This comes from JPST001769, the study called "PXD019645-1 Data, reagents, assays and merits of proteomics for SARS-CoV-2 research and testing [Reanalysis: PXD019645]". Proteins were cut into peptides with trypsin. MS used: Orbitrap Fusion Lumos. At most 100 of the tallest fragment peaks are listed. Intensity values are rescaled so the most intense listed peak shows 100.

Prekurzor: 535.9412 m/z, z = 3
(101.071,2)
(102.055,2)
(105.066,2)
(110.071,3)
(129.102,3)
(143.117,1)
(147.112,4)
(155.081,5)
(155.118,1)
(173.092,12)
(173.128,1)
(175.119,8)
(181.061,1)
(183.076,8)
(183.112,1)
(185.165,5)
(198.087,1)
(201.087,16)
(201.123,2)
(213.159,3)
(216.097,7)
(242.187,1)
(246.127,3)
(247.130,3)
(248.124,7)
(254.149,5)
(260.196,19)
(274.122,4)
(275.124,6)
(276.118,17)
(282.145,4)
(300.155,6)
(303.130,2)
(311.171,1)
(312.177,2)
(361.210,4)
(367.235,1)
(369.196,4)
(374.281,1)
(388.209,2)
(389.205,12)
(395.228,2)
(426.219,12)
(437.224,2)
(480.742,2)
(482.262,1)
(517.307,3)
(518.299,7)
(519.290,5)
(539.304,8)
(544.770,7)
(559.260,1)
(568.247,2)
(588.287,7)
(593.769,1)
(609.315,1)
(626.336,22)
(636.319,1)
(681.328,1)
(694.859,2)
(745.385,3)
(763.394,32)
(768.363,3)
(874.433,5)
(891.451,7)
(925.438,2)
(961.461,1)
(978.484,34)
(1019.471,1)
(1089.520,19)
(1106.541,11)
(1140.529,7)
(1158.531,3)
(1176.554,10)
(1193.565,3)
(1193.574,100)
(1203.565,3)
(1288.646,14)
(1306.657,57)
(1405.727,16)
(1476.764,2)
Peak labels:
- y11, 1193.57
- y12, 1306.66
- y9, 978.48
- y7, 763.39
- y6, 626.34
- y10-NH3, 1089.52
- y13, 1405.73
- b2, 201.09
- y12-H2O, 1288.65
- y4, 426.22
- a2, 173.09
- y10, 1106.54
- y11-NH3, 1176.55
- b2-H2O, 183.08
- y5, 539.30
- y1, 175.12
- y8, 891.45
- int(SQ), 216.10
- y11-H2O 2+, 588.29
- y10-H2O 2+, 544.77
- b3, 300.16
- int(VL-CO), 185.17
- y8-NH3, 874.43
- b3-H2O, 282.15
- y3, 369.20
- y7-H2O, 745.39
- Imm-H, 110.07
- int(VL), 213.16
- y8-H2O 2+, 437.22
- a1, 102.06
- Imm-Q, 101.07
- b4-H2O, 395.23
- y14, 1476.76
- y9-H2O 2+, 480.74
- y2, 312.18
- int(LS), 201.12
- int(SQS), 303.13
- y13-NH3 2+, 694.86
- int(LS-H2O), 183.11
- int(LS-CO), 173.13
- y9-NH3, 961.46
- int(SQ-H2O), 198.09
- b5-H2O, 482.26
- y6-NH3, 609.32
Interpretation: EAVLSQSQHSLGGHR
Reliability: almost certain, 99%
PTMs: none; Formula: C66H108N24O23; Calculated mass: 1604.8019 Da; Explained intensity: 76%; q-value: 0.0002; Residues whose order the peaks leave open: none